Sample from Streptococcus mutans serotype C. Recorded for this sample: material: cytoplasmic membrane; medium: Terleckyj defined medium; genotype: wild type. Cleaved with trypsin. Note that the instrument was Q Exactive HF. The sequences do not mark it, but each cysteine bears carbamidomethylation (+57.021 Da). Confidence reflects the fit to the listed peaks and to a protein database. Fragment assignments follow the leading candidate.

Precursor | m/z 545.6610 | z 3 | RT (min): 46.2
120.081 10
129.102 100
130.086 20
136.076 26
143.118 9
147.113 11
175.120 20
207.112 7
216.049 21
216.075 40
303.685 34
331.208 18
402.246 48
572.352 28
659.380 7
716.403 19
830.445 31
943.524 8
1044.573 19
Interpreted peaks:
  175.120 y1
  331.208 y3
  402.246 y4
  572.352 y6
  659.380 y7
  716.403 y8
  830.445 y9
  943.524 y10
  1044.573 y11
Call: VKLLHTLNGSGLAVGR (almost certain)
Formula: C72H127N23O20
Mass error: -1.0 ppm
Explained intensity: 42%
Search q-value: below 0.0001
Source protein: Serine--tRNA ligase (serS, Q8DSB7)
Protein positions: 375-390
Taxon: Streptococcus mutans
Residues the ladder does not order: V1-H5, G11-L12, V14-G15